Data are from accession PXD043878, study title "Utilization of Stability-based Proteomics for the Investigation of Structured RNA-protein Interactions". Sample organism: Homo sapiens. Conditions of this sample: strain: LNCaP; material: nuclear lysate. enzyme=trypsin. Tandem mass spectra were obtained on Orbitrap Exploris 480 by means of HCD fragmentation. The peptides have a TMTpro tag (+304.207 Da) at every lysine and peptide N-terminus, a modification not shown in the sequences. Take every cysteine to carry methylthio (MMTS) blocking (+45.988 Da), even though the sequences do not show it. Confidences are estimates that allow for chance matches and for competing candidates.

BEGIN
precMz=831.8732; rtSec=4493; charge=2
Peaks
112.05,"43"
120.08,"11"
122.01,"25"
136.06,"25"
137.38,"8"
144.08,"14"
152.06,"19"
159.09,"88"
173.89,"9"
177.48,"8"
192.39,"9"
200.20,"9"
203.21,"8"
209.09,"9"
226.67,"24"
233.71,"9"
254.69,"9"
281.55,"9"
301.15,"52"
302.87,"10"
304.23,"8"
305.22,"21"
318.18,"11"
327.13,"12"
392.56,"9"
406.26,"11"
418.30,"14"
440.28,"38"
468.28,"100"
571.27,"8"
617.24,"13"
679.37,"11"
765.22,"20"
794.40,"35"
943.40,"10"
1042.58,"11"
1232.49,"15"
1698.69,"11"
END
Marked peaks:
318.18: y2 +WI
468.28: b1 +Y
679.37: b4 +PGG
794.40: b5 +D
943.40: b6 +C
1232.49: b9 +SSD
440.28: a1
327.13: internal PGGD
159.09: immonium W
305.22: whole tag
Ranking:
  YPGGDCSSDIWI | 0.99
Modifications: only the fixed ones | Formula: C67[13C]7H108N14[15N]2O23S2 | Theoretical neutral mass: 1661.7390 Da | Precursor error: -4.3 ppm | Share of listed intensity explained: 45% | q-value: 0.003 | Organism: Homo sapiens | Neutral mass: 1661.732 Da | Residues whose order the peaks leave open: P2-G4, S7-D9, W11-I12